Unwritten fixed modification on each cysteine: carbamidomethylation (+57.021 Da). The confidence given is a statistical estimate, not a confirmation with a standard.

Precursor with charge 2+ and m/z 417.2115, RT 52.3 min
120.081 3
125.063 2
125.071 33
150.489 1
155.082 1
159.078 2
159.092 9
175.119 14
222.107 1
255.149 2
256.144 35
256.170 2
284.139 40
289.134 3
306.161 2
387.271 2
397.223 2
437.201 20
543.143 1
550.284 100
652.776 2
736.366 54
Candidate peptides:
* PWLMMR [high, 99%]
Modifications: none
Error: -0.4 ppm
Share of listed intensity explained: 84%
Neutral mass: 832.408 Da
Peak identities:
175.119 → y1
306.161 → y2
437.201 → y3
550.284 → y4
736.366 → y5
284.139 → b2
397.223 → b3
289.134 → y2-NH3
256.144 → a2
159.092 → imm W

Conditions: This one is from Homo sapiens. Fragmentation method: HCD.